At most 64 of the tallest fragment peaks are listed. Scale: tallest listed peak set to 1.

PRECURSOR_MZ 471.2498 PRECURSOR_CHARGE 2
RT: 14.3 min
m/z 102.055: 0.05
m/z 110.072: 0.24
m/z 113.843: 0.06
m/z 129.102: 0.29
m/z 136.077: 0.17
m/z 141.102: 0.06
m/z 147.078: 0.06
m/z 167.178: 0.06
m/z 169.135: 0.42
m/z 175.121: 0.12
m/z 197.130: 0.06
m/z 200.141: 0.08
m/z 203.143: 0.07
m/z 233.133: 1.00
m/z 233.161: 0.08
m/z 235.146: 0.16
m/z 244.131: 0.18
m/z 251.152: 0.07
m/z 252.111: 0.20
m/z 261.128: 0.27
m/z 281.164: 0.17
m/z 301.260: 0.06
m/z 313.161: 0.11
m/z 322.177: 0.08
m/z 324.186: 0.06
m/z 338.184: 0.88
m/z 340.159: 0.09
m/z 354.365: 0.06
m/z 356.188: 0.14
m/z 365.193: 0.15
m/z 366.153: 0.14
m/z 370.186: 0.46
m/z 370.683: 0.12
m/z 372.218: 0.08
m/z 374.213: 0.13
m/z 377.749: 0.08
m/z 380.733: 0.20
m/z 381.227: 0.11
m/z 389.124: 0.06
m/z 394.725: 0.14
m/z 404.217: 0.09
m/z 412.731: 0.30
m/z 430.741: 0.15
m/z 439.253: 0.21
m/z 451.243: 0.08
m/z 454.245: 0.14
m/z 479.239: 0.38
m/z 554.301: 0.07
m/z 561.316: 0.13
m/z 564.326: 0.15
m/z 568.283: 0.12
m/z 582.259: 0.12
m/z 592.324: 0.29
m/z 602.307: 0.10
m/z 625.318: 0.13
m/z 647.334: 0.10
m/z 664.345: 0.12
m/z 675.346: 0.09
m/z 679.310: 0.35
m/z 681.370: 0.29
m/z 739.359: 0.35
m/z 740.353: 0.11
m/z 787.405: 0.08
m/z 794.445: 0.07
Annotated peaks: y2 +IA = 203.143; y4 +HN = 454.245; y5 +N = 568.283; y6 +I = 681.370; y7 +I = 794.445; b2 +M(+15.99)I = 261.128; b3 +I = 374.213; b5 +NH = 625.318; b5++ = 313.161; b6 +N = 739.359; b6++ = 370.186; y6-NH3 = 664.345; b2-CH4SO = 197.130; b5-CH4SO = 561.316; a2 = 233.133; prec-CH4SO++ = 439.253; internal INH = 365.193; internal NHN = 366.153; internal INHN = 479.239; imm. H = 110.072
Plausible peptides:
- M(+15.99)IINHNIA [99%]
Formula: C40H68N12O12S; Mass error: +5.3 ppm; Share of listed intensity explained: 41%; Bonds covered: 6 of 7; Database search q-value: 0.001; Precursor neutral mass: 940.485 Da; Specificity: one end was not made by the enzyme

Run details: The material is from Desulfofundulus sp. TPOSR. Sample conditions: strain: TPOSR (DSM 110707); genome: GCF_011393055.1; material: cells; treatment: methanol (20 mM) as electron donor; time: mid-exponential phase. The digest was prepared with trypsin. Spectra were acquired by HCD fragmentation; the instrument was Orbitrap Exploris 480.